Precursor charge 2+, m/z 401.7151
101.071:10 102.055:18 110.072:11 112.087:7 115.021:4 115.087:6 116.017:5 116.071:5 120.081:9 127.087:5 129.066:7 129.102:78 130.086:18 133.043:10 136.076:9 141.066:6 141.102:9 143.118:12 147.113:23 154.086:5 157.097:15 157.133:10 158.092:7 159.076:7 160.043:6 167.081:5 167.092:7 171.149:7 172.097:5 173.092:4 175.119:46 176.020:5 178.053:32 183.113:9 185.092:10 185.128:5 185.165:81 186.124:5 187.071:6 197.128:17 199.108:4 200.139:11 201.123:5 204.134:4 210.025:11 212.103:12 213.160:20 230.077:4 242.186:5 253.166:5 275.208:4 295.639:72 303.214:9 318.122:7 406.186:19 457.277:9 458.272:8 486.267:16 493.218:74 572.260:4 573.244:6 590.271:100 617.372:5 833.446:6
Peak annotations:
Imm-R-NH3: 112.087
Imm-C(cam): 133.043
int(SA-H2O): 141.066
int(PS-CO): 157.097
y1-NH3+: 158.092
int(SA): 159.076
int(PS-H2O): 167.081
y1+: 175.119
int(PS): 185.092
a2+: 185.165
int(VP): 197.128
b2+: 213.160
y5++: 295.639
y2-NH3+: 318.122
y3+: 406.186
y4+: 493.218
y5-H2O+: 572.260
y5-NH3+: 573.244
y5+: 590.271
Best candidate: IVPSAC[Carbamidomethyl]R
Estimated probability: 0.90
Modified residues: carbamidomethylation on C6; Molecular formula: C33H59N11O10S; Intensity explained: 53%; Cleavages seen: 4 of 6; Observed mass: 801.416 Da; Residues whose order the peaks leave open: I1-V2, A5-C6

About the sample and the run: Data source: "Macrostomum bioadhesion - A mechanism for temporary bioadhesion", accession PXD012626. The sample comes from Macrostomum lignano. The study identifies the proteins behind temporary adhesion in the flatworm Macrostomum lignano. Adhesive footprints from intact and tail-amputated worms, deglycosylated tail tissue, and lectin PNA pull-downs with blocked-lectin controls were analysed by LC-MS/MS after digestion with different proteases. Footprint, tail tissue or PNA pull-down proteins reduced (DTT), alkylated (iodoacetamide), digested with trypsin, chymotrypsin, V8, LysC or LysN, ZipTip C18 cleanup; nano-HPLC C18 column coupled to Q Exactive. The sample: strain: DV1; material: adhesive footprints. Enzyme: trypsin. MS2 spectra: HCD, acquired on Q Exactive.